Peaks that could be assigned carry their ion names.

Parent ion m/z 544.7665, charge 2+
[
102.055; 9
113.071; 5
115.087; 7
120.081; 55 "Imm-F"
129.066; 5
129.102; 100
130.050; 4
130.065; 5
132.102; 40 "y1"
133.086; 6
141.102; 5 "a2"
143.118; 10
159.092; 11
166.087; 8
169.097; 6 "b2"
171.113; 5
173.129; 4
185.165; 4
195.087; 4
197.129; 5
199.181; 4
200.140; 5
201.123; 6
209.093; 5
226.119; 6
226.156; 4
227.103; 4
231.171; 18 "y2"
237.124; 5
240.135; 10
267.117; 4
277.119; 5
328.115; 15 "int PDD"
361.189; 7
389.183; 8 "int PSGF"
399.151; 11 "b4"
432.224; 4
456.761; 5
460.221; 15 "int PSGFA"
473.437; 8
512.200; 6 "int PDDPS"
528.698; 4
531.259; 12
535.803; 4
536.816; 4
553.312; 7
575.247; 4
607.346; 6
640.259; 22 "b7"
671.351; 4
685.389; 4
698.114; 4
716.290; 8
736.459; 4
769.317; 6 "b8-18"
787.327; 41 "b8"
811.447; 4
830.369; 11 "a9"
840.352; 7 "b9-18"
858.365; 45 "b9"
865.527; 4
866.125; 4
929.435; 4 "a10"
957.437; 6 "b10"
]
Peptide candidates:
#1 APDDPSGFAVL [99%]
Molecular formula: C49H73N11O17
Calculated mass: 1087.5186 Da
Precursor mass error: -0.1 ppm
Bond coverage: 6 of 10
Source protein: Sedoheptulokinase (SHPK, Q9UHJ6)
Species: Homo sapiens
Precursor neutral mass: 1087.518 Da
Residues the ladder does not order: A1-P2, P5-G7

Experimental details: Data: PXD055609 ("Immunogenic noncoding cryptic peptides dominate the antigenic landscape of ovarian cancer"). Source organism: Homo sapiens. Sample details: clinical group: metastatic ovarian cancer; extract: HLA class I immunopeptidome. Protease treatment was omitted before the peptides were measured. How were the spectra acquired? On Orbitrap Eclipse, using HCD.